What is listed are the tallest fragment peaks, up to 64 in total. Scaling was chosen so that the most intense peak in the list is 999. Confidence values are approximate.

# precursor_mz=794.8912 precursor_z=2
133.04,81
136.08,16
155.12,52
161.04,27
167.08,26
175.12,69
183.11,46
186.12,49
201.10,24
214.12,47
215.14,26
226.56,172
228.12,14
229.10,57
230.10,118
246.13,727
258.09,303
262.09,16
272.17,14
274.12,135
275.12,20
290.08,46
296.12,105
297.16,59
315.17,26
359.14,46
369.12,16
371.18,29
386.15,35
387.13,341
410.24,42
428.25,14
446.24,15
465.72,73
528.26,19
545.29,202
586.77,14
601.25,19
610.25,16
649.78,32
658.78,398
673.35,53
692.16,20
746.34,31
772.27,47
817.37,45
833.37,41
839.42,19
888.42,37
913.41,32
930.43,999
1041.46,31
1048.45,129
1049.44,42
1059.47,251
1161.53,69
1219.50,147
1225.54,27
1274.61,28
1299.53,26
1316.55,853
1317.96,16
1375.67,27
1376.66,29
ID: NVTLIC(cam)AAGNESRPS 90%
Mods: carbamidomethylation on C6
Calculated monoisotopic mass: 1587.7675 Da
Precursor error: +0.2 ppm
Matched intensity: 10%
Bond coverage: 7 of 14
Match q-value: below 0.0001
From protein: Subtilisin-like serine protease (Ferpe_1165, H9UCM0)
Organism: Fervidobacterium pennivorans
Neutral mass: 1587.768 Da
Marked peaks: 133.04 [imm C(cam)] | 186.12 [a2] | 214.12 [b2] | 297.16 [b3-H2O] | 315.17 [b3] | 410.24 [b4-H2O] | 428.25 [b4] | 446.24 [y4] | 746.34 [y7] | 888.42 [y9] | 1048.45 [y10] | 1161.53 [y11] | 1274.61 [y12] | 1375.67 [y13]

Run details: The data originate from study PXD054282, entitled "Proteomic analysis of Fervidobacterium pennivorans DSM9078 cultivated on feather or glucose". Sample: Fervidobacterium pennivorans DSM 9078. Protein cleavage by trypsin. The experiment used Orbitrap Exploris 480 as its mass spectrometer.